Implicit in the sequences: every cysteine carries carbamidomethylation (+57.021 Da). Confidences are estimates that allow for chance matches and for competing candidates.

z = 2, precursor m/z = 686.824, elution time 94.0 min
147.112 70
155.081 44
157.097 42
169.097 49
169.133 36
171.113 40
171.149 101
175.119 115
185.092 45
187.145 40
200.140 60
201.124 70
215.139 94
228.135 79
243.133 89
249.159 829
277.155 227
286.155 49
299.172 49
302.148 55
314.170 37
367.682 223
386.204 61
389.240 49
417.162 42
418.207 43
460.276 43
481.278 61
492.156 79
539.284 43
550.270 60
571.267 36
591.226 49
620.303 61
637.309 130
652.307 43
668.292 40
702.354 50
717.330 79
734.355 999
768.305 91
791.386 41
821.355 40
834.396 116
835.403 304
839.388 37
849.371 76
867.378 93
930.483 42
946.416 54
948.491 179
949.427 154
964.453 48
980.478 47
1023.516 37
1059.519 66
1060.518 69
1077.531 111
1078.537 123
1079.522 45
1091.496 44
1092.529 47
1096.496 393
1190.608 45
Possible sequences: {"YIFDVDCALEK": "99%"}
PTMs: only the fixed ones
Formula: C62H93N13O20S
Theoretical neutral mass: 1371.6381 Da
Bonds covered: 7 of 10
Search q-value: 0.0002
Measured neutral mass: 1371.633 Da
Stretches of unproven order: Y1-I2, V5-D6, L9-E10
Assigned peaks: 147.112 [y1+], 389.240 [y3+], 460.276 [y4+], 620.303 [y5+], 834.396 [y7+], 949.427 [y8+], 1096.496 [y9+], 277.155 [b2+], 249.159 [a2+], 314.170 [internal ALE]

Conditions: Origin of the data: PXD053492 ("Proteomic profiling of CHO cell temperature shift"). Material from Cricetulus griseus was analysed. The sample: strain: CHO-K1 (monoclonal antibody producing); material: cells; medium: SFM-II; treatment: temperature shift to 31 °C. Enzyme: trypsin. MS2 spectra: HCD, acquired on Orbitrap Eclipse.